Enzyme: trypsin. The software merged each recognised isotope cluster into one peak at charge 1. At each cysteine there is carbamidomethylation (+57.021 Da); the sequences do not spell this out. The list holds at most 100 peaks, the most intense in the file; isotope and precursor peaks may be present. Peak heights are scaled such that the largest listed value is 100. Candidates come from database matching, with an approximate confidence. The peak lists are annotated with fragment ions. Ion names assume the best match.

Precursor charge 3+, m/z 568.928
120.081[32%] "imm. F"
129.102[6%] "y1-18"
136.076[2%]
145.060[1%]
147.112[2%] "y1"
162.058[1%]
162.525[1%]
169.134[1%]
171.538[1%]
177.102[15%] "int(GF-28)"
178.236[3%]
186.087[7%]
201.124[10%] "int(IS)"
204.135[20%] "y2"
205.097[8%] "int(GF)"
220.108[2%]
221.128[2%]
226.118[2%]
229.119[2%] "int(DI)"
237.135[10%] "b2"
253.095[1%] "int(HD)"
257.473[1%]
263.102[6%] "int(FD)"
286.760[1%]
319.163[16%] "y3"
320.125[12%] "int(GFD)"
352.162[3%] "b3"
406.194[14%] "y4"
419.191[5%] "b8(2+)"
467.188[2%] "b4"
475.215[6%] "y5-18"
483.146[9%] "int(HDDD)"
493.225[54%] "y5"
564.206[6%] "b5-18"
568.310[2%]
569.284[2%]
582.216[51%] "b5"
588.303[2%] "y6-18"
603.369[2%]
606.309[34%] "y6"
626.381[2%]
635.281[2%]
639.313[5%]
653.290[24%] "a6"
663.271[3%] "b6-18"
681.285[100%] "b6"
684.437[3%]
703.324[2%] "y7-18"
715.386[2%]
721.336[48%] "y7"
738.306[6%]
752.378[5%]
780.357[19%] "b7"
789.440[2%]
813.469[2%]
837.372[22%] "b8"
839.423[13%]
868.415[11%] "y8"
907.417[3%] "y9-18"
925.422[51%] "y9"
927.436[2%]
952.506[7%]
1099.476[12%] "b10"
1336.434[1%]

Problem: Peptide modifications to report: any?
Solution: Yes. To be listed: deamidation on N14.

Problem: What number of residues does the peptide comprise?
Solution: The peptide has 16 residues.

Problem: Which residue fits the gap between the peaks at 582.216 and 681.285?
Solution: Subtraction gives 99.069, which matches the residue mass of valine (V) (99.068).

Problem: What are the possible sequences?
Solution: VHDDDVVGFDISSN[Deamidated]GK
Est. probability: 99%